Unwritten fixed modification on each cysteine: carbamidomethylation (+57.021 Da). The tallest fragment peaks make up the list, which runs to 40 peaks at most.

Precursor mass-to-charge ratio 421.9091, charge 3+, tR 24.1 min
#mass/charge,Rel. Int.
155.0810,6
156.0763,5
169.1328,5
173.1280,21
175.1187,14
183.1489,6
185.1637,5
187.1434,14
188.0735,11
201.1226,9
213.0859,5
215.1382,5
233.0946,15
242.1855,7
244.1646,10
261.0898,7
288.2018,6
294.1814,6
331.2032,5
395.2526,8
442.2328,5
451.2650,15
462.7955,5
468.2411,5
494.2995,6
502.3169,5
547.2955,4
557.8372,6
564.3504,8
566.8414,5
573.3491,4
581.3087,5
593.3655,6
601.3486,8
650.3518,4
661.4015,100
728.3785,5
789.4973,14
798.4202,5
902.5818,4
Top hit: METLKPIYLR
Confidence: almost certain, 99%
Not ruled out: none close
Backbone bonds with an ion: 9 of 9 | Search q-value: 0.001 | Measured neutral mass: 1262.705 Da | Stretches of unproven order: none
Assigned peaks:
175.1187  y_1+
187.1434  int(TL-CO)
215.1382  int(TL)
233.0946  a_2+
242.1855  int(LK)
261.0898  b_2+
288.2018  y_2+
331.2032  y_5++
395.2526  y_6++
451.2650  y_3+
502.3169  y_8++
557.8372  y_9-H2O++
564.3504  y_4+
566.8414  y_9++
661.4015  y_5+
789.4973  y_6+
902.5818  y_7+

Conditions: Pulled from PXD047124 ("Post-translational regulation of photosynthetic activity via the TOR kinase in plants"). Taxonomy: Nicotiana benthamiana. Sample details: material: leaf; treatment: AZD-8055 (TOR inhibitor); dose: 10 µM. The protease used was trypsin. The measurements used Q Exactive as the mass spectrometer and HCD for fragmentation.